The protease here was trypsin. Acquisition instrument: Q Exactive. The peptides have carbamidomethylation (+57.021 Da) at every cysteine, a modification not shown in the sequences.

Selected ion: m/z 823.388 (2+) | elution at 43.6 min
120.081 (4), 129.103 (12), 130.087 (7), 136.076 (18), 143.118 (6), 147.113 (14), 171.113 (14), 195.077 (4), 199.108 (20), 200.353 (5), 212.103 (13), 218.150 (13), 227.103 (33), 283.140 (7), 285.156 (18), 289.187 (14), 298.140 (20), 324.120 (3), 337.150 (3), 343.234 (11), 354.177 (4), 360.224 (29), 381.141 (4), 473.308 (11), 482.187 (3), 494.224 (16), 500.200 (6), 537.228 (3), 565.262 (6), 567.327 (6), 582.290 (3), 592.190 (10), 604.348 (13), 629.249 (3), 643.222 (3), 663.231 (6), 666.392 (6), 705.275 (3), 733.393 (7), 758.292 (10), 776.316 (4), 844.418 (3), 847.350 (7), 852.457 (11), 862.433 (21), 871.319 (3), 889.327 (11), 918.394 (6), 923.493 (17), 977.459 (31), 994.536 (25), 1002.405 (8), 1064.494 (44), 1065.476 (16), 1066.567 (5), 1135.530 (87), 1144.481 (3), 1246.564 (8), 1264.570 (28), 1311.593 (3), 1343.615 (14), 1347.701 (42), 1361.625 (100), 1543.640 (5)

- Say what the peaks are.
  y1-H2O = 129.103, y1-NH3 = 130.087, a2 = 143.118, y1 = 147.113, b2 = 171.113, internal PE-CO = 199.108, internal NP = 212.103, y2 = 218.150, internal PE = 227.103, b3 = 285.156, y3 = 289.187, internal PEA = 298.140, y4 = 360.224, y5 = 473.308, b5-NH3 = 494.224, internal PEASD = 500.200, b6-NH3 = 565.262, b6 = 582.290, y6 = 604.348, y7 = 733.393, y8-H2O = 844.418, y8 = 862.433, y9 = 977.459, y10 = 1064.494, y11 = 1135.530, y12-H2O = 1246.564, y12 = 1264.570, y13-H2O = 1343.615, y13 = 1361.625

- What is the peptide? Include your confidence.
  LGNPEASDEEMIAAAK
ID confidence: almost certain
Next best: none in contention
Further peaks fit a co-eluting peptide: GLYSNEAGIGSAPNAAAAADVSHPVK/3 at m/z 823.08, with y3 = 343.234, y5 = 567.327, y6 = 666.392, y8 = 852.457, y9 = 923.493, y10 = 994.536, y14 = 1347.701